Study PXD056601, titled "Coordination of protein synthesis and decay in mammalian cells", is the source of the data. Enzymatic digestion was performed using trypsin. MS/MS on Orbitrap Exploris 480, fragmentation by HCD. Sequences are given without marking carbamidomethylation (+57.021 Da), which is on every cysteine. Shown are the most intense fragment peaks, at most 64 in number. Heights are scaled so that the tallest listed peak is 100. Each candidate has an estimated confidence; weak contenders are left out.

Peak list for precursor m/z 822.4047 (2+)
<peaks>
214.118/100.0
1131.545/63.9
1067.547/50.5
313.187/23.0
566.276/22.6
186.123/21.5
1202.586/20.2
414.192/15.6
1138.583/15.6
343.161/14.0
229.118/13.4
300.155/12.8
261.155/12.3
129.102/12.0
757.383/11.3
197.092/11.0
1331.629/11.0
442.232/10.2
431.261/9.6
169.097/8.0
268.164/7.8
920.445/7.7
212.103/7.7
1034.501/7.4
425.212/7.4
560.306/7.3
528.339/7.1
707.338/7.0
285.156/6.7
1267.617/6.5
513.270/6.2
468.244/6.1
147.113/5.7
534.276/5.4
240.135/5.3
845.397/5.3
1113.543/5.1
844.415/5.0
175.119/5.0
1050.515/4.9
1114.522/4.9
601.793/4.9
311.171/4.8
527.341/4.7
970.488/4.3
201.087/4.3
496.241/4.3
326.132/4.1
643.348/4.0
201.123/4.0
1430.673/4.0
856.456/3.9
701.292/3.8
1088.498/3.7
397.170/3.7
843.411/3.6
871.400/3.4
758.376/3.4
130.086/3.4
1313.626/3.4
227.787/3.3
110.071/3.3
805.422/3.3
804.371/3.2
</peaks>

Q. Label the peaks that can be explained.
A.
- y1-H2O, 129.102
- y1-NH3, 130.086
- y1, 147.113
- internal AP, 169.097
- a2, 186.123
- b2-NH3, 197.092
- internal EA, 201.087
- internal VE-CO, 201.123
- internal PN, 212.103
- b2, 214.118
- internal VE, 229.118
- y3, 261.155
- internal GLGG, 285.156
- internal VEA, 300.155
- internal PNV, 311.171
- b3, 313.187
- internal NVE, 343.161
- internal PNVN, 425.212
- y5, 431.261
- b4, 442.232
- b5-NH3, 496.241
- b5, 513.270
- y11-CH4SO^2+, 534.276
- y6, 560.306
- y11^2+, 566.276
- y12^2+, 601.793
- internal PNVNM[Oxidation]E, 701.292
- y7, 707.338
- y8-CH4SO, 757.383
- b8-H2O, 805.422
- y9-CH4SO, 856.456
- y9, 920.445
- y10-CH4SO, 970.488
- y10, 1034.501
- y11-CH4SO, 1067.547
- y11-H2O, 1113.543
- y11-NH3, 1114.522
- y11, 1131.545
- y12-CH4SO, 1138.583
- y12, 1202.586
- y13-H2O, 1313.626
- y13, 1331.629
- y14, 1430.673

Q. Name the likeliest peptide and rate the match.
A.
  VNVEAPNVNM[Oxidation]EGLGGK	0.99

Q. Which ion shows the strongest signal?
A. Assignment for m/z 214.118: b2, i.e. the first 2 residues (VN), charge 1+.

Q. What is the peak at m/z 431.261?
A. m/z 431.261 is due to y5, that is, the last 5 residues (GLGGK), charge 1+.

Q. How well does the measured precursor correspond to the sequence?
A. The calculated m/z equals 822.4065; accordingly, the error equals -2.2 ppm.

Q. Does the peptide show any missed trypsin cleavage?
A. Zero.